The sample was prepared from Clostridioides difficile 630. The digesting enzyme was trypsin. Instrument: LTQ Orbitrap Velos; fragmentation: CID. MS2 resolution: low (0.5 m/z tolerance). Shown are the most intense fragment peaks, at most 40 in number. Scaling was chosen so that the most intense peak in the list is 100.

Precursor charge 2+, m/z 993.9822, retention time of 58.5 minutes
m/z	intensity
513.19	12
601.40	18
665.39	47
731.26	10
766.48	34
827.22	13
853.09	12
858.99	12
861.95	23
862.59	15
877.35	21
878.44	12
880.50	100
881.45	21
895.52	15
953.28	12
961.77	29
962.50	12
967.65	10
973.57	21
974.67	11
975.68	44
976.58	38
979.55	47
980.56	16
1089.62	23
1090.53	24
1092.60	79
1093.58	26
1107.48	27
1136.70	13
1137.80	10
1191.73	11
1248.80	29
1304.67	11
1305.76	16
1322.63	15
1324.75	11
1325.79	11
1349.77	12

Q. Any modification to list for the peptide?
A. Yes, list oxidation on M16.

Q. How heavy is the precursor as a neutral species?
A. A neutral mass of 1985.950 Da follows from (m/z − 1.00728) × 2.

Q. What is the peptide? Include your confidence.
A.
* TYDSGNTGVLVNTPVM(ox)FR, 99%

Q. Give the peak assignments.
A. 665.39 (y5) | 766.48 (y6) | 861.95 (y16++) | 877.35 (b9-H2O) | 878.44 (b9-H2O isotope) | 880.50 (y7) | 881.45 (y7 isotope) | 895.52 (b9) | 962.50 (y8-NH3) | 979.55 (y8) | 980.56 (y8 isotope) | 1089.62 (b11-H2O) | 1090.53 (b11-NH3) | 1092.60 (y9) | 1093.58 (y9 isotope) | 1107.48 (b11) | 1191.73 (y10) | 1248.80 (y11) | 1304.67 (b13-H2O) | 1322.63 (b13) | 1349.77 (y12)